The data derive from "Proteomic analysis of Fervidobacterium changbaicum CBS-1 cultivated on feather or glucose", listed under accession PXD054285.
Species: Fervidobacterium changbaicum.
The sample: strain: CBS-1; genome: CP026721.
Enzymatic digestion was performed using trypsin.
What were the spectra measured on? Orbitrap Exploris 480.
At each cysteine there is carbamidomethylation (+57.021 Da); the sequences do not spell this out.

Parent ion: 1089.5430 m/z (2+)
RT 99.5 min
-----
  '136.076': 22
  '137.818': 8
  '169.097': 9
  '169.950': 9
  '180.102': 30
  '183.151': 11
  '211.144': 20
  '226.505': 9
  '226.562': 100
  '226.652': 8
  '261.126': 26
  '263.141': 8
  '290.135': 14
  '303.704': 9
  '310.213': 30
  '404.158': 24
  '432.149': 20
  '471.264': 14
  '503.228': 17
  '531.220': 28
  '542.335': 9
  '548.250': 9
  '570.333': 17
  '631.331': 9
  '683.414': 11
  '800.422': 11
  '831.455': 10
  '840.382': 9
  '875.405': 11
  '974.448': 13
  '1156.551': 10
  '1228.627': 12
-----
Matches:
- IM[+15.9949]PIVIFDDPALVGGNGYVGD | 0.90
Modified residues: oxidation on M2 | Molecular formula: C99H152N22O31S | Precursor error: -0.0 ppm | Backbone bonds with an ion: 6 of 20 | Measured neutral mass: 2177.071 Da | Termini: one end was not made by the enzyme
Fragment annotation: [(290.135, "y3 +VGD"), (261.126, "b2 +IM[+15.9949]"), (471.264, "b4 +PI"), (570.333, "b5 +V"), (683.414, "b6 +I"), (1228.627, "b11"), (542.335, "a5"), (310.213, "int. PIV"), (136.076, "imm(Y)")]